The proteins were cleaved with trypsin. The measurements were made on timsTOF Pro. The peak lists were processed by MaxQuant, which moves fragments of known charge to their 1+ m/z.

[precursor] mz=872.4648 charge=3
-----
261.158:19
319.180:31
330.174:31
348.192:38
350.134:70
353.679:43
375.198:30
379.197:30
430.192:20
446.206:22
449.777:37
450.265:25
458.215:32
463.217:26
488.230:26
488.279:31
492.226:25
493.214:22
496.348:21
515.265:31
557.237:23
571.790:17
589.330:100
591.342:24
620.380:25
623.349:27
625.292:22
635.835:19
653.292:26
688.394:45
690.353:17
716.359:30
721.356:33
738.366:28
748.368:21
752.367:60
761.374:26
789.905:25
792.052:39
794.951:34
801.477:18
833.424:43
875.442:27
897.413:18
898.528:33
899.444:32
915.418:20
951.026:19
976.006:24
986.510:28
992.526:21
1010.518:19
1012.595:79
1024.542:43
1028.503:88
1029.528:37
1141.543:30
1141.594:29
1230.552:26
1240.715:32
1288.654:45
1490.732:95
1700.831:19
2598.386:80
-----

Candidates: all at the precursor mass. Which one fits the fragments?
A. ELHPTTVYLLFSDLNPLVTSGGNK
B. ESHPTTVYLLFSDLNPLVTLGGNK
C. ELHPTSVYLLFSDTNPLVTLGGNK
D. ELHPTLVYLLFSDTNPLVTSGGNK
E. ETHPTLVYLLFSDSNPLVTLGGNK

B fits best.

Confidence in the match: very high, 99%
Peak annotations: [(589.330, "y6"), (1490.732, "b13"), (1028.503, "b9"), (1012.595, "y10"), (350.134, "internal FSD"), (752.367, "b7"), (688.394, "y7"), (1288.654, "b11"), (348.192, "internal LFS"), (449.777, "y9^2+"), (898.528, "y9"), (458.215, "b8^2+"), (899.444, "b16-NH3^2+"), (488.279, "y5"), (375.198, "y4"), (1141.594, "b10"), (463.217, "internal LFSD"), (653.292, "b6"), (625.292, "a6"), (915.418, "b8"), (430.192, "internal SDLN"), (635.835, "b11-H2O^2+"), (261.158, "y2"), (1700.831, "b15-NH3"), (801.477, "y8"), (897.413, "b8-H2O")]